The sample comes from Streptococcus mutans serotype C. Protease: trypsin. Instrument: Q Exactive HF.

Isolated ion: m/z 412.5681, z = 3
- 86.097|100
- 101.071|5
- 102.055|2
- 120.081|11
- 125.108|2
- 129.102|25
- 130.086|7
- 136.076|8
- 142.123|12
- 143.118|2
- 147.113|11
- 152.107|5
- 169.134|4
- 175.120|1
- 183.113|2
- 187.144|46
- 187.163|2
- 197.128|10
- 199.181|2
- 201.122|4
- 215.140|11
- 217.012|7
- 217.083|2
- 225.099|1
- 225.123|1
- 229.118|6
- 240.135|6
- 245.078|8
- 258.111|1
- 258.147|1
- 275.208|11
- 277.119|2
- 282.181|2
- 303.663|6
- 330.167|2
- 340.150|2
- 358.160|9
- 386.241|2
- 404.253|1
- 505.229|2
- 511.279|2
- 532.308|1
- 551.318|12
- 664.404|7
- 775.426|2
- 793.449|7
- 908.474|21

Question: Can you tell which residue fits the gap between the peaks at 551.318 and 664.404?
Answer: Peak-to-peak difference 113.086; matches leucine or isoleucine (L/I), residue mass 113.084.

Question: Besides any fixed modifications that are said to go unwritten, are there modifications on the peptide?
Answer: No reportable modification.

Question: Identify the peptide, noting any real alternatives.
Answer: LTLDELFEKK
Confidence: 99%

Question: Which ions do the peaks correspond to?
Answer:
imm L/I 86.097
a2 187.144
y1-H2O 129.102
y7 908.474
y4 551.318
y2 275.208
y1 147.113
b2 215.140
imm F 120.081
b2-H2O 197.128
internal LDE 358.160
internal DE 245.078
y6 793.449
y1-NH3 130.086
y5 664.404
internal EK-H2O 240.135
internal LD 229.118
internal LD-CO 201.122
internal FE 277.119
y3-H2O 386.241
internal DELF 505.229
y8++ 511.279
internal DE-CO 217.083
imm E 102.055
internal TLD 330.167
y6-H2O 775.426
internal LDE-H2O 340.150
internal EK 258.147
y3 404.253

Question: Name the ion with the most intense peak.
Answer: m/z 86.097 represents imm L/I, namely the immonium ion of leucine or isoleucine.

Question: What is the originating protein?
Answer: SPFH domain-containing protein (IGS65_006640, A0AAX1K0Y4), residues 127 to 136.

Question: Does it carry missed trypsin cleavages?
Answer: 1 left uncut: after K9.